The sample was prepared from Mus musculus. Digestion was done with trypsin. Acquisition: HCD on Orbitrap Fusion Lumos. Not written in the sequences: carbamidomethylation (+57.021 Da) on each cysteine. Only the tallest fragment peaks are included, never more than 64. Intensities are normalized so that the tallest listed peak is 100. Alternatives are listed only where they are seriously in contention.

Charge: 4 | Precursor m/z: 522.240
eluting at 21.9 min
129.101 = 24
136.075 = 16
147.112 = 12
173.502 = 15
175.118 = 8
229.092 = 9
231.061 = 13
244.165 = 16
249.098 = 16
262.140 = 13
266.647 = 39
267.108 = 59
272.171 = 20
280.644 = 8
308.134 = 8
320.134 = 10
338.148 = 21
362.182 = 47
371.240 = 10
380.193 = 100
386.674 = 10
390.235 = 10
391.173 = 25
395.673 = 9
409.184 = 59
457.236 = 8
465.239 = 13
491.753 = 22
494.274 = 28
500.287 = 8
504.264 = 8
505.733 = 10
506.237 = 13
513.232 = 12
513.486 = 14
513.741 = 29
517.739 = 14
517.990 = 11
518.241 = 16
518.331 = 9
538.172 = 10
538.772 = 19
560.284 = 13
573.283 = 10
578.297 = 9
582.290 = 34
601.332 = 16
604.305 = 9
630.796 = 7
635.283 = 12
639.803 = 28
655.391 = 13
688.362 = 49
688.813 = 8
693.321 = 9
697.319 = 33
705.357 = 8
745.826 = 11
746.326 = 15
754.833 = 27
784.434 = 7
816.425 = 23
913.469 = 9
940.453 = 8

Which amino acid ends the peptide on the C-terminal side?
That is lysine (K).

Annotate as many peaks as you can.
147.112 y1, 262.140 y2, 390.235 y3, 518.331 y4, 655.391 y5, 784.434 y6, 913.469 y7, 457.236 y7++, 538.772 y8++, 582.290 y9++, 639.803 y10++, 697.319 y11++, 754.833 y12++, 267.108 b2, 380.193 b3, 578.297 b5, 693.321 b6, 129.101 y1-H2O, 573.283 y9-H2O++, 630.796 y10-H2O++, 745.826 y12-H2O++, 746.326 y12-NH3++, 249.098 b2-H2O, 362.182 b3-H2O, 560.284 b5-H2O, 280.644 b5-H2O++, 395.673 b7-H2O++, 517.739 p-H2O++++, 517.990 p-NH3++++, 231.061 DD internal, 136.075 imm(Y), 518.241 p-NH3++++ isotope

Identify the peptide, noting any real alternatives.
HELPTDDDSYEEHKKDK (prob. 99%)

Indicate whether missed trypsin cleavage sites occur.
Yes; the enzyme missed 2, after K14 and K15.

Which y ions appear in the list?
y1, y2, y3, y4, y5, y6, y7, y8, y9, y10, y11 and y12.

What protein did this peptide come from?
E3 ubiquitin-protein ligase RNF181 (Rnf181, Q9CY62), residues 130 to 146.